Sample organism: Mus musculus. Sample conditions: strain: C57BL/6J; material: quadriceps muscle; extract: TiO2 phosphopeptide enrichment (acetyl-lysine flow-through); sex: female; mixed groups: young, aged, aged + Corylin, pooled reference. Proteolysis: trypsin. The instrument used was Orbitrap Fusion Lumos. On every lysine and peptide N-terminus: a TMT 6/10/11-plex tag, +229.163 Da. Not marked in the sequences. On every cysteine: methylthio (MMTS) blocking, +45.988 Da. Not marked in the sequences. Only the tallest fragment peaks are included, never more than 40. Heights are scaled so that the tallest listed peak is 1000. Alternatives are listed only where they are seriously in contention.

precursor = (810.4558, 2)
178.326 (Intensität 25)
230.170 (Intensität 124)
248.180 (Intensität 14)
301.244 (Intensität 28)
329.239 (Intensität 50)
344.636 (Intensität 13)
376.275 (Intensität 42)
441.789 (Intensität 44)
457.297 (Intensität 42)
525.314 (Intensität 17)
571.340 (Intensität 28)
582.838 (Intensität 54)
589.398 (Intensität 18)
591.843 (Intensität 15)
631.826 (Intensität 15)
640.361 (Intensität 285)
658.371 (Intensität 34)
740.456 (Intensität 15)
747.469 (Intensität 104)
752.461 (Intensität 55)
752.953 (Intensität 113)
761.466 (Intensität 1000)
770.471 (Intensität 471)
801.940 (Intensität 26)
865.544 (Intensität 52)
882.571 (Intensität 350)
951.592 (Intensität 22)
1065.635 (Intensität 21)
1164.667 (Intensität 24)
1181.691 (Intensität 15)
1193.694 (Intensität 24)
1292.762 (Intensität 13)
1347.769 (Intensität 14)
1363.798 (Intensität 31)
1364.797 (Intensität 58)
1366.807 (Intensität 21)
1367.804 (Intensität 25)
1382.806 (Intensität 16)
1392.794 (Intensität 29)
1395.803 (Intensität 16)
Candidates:
* VQNS[Phospho]PPVGRK (confidence 99%)
PTMs: phosphorylation on S4
Matched intensity: 64%
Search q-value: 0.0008
Organism: Mus musculus
Order not shown by the fragments: P5-V7, G8-R9
Interpreted peaks: 230.170 [whole tag] | 301.244 [a1] | 329.239 [b1] | 376.275 [y1] | 441.789 [y6²⁺] | 457.297 [b2] | 571.340 [b3] | 589.398 [y3] | 640.361 [b4-H3PO4] | 761.466 [parent-H3PO4²⁺] | 801.940 [parent-NH3²⁺] | 865.544 [y6-NH3] | 882.571 [y6] | 951.592 [y7-H3PO4] | 1065.635 [y8-H3PO4] | 1193.694 [y9-H3PO4]